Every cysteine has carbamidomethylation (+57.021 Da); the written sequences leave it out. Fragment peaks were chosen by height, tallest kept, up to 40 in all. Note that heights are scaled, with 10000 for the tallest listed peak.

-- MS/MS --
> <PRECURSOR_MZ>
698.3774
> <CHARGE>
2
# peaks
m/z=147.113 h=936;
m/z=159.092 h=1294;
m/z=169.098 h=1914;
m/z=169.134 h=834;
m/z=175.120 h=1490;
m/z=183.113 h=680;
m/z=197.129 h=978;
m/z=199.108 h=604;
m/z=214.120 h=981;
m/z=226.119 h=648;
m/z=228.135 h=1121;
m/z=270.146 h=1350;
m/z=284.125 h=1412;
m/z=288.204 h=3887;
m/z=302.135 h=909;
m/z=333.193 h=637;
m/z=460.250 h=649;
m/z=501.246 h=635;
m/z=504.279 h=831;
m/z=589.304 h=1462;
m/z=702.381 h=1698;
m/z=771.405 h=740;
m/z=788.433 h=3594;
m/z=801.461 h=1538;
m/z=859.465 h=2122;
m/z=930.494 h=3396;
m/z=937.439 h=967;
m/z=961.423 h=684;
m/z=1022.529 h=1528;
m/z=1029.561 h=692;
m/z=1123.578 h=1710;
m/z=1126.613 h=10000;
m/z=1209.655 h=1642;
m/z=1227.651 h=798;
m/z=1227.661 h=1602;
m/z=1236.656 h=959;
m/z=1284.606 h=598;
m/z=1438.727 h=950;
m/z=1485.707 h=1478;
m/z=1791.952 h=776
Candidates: {"APTPVEVIEGDIR": "very strong, 99%"}
Elemental formula: C61H102N16O21; Monoisotopic mass: 1394.7405 Da; Precursor mass error: -0.2 ppm; Share of listed intensity explained: 51%; Bond coverage: 8 of 12; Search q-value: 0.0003; Protein: Carboxy-S-adenosyl-L-methionine synthase (cmoA, A0A7H8UGT7); Position in protein: 107-119; Protein's organism: Enterobacter cloacae; Residues the ladder does not order: A1-P2, E6-V7, I8-E9, G10-D11
Annotation: {"y1": 175.120, "y2": 288.204, "y4": 460.250, "y6": 702.381, "y8": 930.494, "y9": 1029.561, "y10": 1126.613, "y11": 1227.661, "b2": 169.098, "b3": 270.146, "y11-H2O": 1209.655, "internal-PV-CO": 169.134, "internal-PV": 197.129, "internal-PT": 199.108}

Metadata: Source species: Enterobacter cloacae. The sample: strain: ATCC 23355; material: cell lysate; extract: streptavidin enrichment of click-labelled proteins. The digestion used trypsin. The instrument used was Q Exactive Plus. Note that fragments of known charge are reported as if singly charged.